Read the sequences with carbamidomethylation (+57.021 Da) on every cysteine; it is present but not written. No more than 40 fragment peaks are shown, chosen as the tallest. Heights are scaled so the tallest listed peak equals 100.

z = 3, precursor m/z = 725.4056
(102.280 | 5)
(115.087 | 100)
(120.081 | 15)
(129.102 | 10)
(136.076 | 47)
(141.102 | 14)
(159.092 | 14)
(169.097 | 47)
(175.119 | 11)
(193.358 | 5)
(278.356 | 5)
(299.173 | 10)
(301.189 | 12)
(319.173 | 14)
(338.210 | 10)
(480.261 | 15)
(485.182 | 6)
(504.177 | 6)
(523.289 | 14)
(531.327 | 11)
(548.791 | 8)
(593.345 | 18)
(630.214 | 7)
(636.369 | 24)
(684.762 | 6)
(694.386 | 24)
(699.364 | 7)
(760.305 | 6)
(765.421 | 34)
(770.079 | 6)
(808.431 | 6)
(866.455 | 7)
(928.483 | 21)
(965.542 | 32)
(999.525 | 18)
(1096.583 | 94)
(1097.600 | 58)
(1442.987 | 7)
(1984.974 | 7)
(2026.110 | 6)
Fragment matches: y(1) +R 175.119; y(3) +GS 319.173; y(5) +VL 531.327; y(6) +Y 694.386; y(7) +A 765.421; y(8) +Y 928.483; y(9) +A 999.525; y(10) +P 1096.583; y(10)++ 548.791; b(9) 965.542; PA-CO internal 141.102; PA internal 169.097; PPWV internal 480.261; PPWVI internal 593.345; immonium Y 136.076; immonium W 159.092
Match: LGITTPPWVIPAYAYVLGSR (confidence 90%)
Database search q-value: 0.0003
Protein: Enoyl-CoA delta isomerase 1, mitochondrial (Tb04.3M17.150, Q584L4)
Taxon: Trypanosoma brucei
Measured neutral mass: 2173.195 Da
Residues the ladder does not order: L1-V9, V16-L17, G18-S19

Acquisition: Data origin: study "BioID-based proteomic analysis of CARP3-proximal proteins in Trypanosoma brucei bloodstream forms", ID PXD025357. The biological source of the sample is Trypanosoma brucei. Recorded for this sample: material: cells; time: bloodstream form. For digestion, trypsin was used. Acquisition was done on Q Exactive. The peak lists were processed by MaxQuant, which moves fragments of known charge to their 1+ m/z.